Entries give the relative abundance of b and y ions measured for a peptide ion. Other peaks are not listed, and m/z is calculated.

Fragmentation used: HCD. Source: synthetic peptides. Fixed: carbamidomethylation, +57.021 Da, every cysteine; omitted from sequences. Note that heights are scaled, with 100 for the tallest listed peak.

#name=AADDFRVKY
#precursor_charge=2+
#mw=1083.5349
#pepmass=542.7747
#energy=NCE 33
143.081 [56] <b2>, 182.081 [28] <y1>, 258.108 [12] <b3>, 310.176 [14] <y2>, 356.711 [9] <y5²⁺>,
373.135 [7] <b4>, 409.245 [3] <y3>, 414.224 [11] <y6²⁺>, 452.238 [4] <b8²⁺>, 471.738 [20] <y7²⁺>,
507.256 [35] <y8²⁺>, 565.346 [12] <y4>, 676.305 [17] <b6>, 712.414 [62] <y5>, 775.373 [10] <b7>,
827.441 [39] <y6>, 903.468 [19] <b8>, 942.468 [100] <y7>, 1013.505 [20] <y8>

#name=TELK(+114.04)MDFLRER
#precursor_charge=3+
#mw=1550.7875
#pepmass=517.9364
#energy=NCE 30
175.119 [4] <y1>, 231.098 [21] <b2>, 360.711 [14] <y5²⁺>, 418.225 [3] <y6²⁺>, 483.745 [21] <y7²⁺>,
604.814 [35] <y8²⁺>, 661.356 [100] <y9²⁺>, 720.415 [3] <y5>, 725.877 [14] <y10²⁺>

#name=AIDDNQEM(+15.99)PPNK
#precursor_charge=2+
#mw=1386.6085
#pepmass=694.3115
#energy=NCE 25
147.113 [4] <y1>, 185.128 [19] <b2>, 261.156 [2] <y2>, 300.155 [10] <b3>, 358.208 [8] <y3>,
415.182 [7] <b4>, 455.261 [100] <y4>, 487.224 [4] <y8²⁺>, 529.225 [5] <b5>, 544.737 [2] <y9²⁺>,
602.297 [21] <y5>, 657.284 [6] <b6>, 658.793 [4] <y11²⁺>, 731.339 [30] <y6>, 786.326 [5] <b7>,
859.398 [14] <y7>, 933.362 [19] <b8>, 973.441 [12] <y8>, 1088.468 [12] <y9>, 1203.495 [35] <y10>,
1241.510 [2] <b11>

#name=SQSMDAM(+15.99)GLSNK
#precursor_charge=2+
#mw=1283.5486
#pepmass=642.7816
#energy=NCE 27
147.113 [5] <y1>, 216.098 [73] <b2>, 261.156 [4] <y2>, 303.130 [16] <b3>, 348.188 [20] <y3>,
434.170 [1] <b4>, 461.272 [2] <y4>, 518.293 [13] <y5>, 535.236 [3] <y10²⁺>, 549.197 [4] <b5>,
599.266 [1] <y11²⁺>, 620.234 [1] <b6>, 665.329 [9] <y6>, 736.366 [18] <y7>, 851.393 [31] <y8>,
982.433 [23] <y9>, 1069.465 [100] <y10>, 1138.450 [2] <b11>

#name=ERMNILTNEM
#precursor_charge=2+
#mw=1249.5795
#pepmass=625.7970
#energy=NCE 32
150.058 [36] <y1>, 279.101 [8] <y2>, 286.151 [5] <b2>, 379.205 [4] <b6²⁺>, 393.144 [8] <y3>,
429.729 [7] <b7²⁺>, 531.234 [34] <b4>, 551.271 [17] <b9²⁺>, 644.318 [89] <b5>, 757.403 [100] <b6>,
858.450 [41] <b7>, 972.493 [49] <b8>, 1101.536 [20] <b9>

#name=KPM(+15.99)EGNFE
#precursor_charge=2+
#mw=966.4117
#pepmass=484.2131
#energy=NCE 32
148.060 [76] <y1>, 226.155 [24] <b2>, 295.129 [32] <y2>, 337.152 [2] <b6²⁺>, 373.190 [10] <b3>,
410.687 [3] <b7²⁺>, 502.233 [12] <b4>, 559.254 [11] <b5>, 673.297 [100] <b6>, 820.366 [30] <b7>

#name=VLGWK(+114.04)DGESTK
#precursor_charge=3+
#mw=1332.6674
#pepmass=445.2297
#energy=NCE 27
147.113 [13] <y1>, 213.160 [40] <b2>, 248.160 [9] <y2>, 261.132 [2] <y5²⁺>, 270.181 [5] <b3>,
335.193 [22] <y3>, 349.703 [1] <b5²⁺>, 407.216 [1] <b6²⁺>, 439.714 [31] <y7²⁺>, 456.261 [2] <b4>,
464.235 [5] <y4>, 521.257 [40] <y5>, 532.754 [69] <y8²⁺>, 561.265 [100] <y9²⁺>, 617.807 [62] <y10²⁺>,
636.284 [80] <y6>, 878.421 [47] <y7>, 1064.501 [2] <y8>, 1121.522 [3] <y9>

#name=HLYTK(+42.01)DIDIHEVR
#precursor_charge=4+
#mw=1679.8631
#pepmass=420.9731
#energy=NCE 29
175.119 [15] <y1>, 251.150 [100] <b2>, 270.648 [68] <y4²⁺>, 274.187 [35] <y2>, 327.190 [54] <y5²⁺>,
384.704 [39] <y6²⁺>, 389.544 [10] <y9³⁺>, 403.230 [45] <y3>, 414.214 [42] <b3>, 441.246 [41] <y7²⁺>,
498.759 [84] <y8²⁺>, 515.261 [15] <b4>, 540.289 [77] <y4>, 583.812 [11] <y9²⁺>, 768.400 [71] <y6>,
800.394 [4] <b6>

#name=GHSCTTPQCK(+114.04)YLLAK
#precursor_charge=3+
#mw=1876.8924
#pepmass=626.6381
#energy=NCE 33
147.113 [97] <y1>, 195.088 [100] <b2>, 218.150 [100] <y2>, 282.120 [21] <b3>, 331.234 [42] <y3>,
444.318 [25] <y4>, 543.198 [21] <b5>, 607.381 [46] <y5>, 617.834 [86] <y9²⁺>, 644.246 [84] <b6>,
849.519 [37] <y6>, 1009.550 [64] <y7>, 1137.609 [21] <y8>, 1234.661 [45] <y9>